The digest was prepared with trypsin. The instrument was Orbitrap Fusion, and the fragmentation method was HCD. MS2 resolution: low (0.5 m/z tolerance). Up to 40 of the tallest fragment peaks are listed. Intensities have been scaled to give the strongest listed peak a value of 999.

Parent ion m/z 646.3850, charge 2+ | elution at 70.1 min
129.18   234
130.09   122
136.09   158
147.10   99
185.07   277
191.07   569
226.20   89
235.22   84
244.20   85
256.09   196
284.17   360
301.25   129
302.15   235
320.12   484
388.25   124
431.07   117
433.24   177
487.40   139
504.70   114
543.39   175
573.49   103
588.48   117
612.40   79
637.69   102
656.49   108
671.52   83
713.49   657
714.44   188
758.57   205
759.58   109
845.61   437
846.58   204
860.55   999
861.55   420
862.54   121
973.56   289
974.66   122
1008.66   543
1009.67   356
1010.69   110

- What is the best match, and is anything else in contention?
  [Acetyl]-AAVYSGISLKLK (confidence 99%)

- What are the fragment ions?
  {"y9": 1008.66, "y8": 845.61, "b3": 284.17, "y9 M+1": 1009.67, "b2": 185.07, "y1-H2O": 129.18, "y7": 758.57, "y8 M+1": 846.58, "a3": 256.09, "imm. Y": 136.09, "y3": 388.25, "y5": 588.48, "y7 M+1": 759.58, "precursor-H2O 2+": 637.69, "y1": 147.10}

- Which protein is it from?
  Unhealthy ribosome biogenesis protein 2 homolog (URB2, Q14146), residues 2 to 13.

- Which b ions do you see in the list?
  b2 and b3.

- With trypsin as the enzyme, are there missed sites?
  The sequence shows 1: after K10.